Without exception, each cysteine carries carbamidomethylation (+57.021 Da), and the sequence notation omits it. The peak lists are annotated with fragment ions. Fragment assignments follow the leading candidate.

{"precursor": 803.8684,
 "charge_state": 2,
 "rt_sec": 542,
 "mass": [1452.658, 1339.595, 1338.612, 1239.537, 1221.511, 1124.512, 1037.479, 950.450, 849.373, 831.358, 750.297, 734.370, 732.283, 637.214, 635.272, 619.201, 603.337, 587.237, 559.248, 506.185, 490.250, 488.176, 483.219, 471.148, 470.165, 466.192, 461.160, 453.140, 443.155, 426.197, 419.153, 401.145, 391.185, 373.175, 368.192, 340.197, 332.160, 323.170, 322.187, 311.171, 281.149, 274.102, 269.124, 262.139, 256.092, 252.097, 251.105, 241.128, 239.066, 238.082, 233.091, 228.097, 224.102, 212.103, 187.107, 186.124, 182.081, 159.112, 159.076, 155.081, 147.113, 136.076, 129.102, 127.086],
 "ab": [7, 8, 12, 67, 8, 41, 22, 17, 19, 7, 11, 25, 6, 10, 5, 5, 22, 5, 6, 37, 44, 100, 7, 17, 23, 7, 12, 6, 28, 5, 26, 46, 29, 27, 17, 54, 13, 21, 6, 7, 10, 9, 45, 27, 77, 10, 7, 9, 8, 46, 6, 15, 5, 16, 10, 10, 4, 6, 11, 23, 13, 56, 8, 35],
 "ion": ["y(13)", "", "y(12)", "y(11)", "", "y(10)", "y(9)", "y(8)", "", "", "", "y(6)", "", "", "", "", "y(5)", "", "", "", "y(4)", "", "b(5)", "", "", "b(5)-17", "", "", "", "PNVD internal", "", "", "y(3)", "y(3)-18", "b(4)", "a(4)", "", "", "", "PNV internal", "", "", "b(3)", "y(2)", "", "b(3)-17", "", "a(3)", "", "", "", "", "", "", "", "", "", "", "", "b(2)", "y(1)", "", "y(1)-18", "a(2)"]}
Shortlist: {"GPNVDSSTDMLVEDK": 0.99}
Modified residues: none | Elemental formula: C65H107N17O28S | Precursor mass error: +1.9 ppm | Backbone bonds with an ion: 12 of 14

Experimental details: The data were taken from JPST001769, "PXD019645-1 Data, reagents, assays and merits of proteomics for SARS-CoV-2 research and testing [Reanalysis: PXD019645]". Protease used: trypsin. For these measurements the instrument was Orbitrap Fusion Lumos.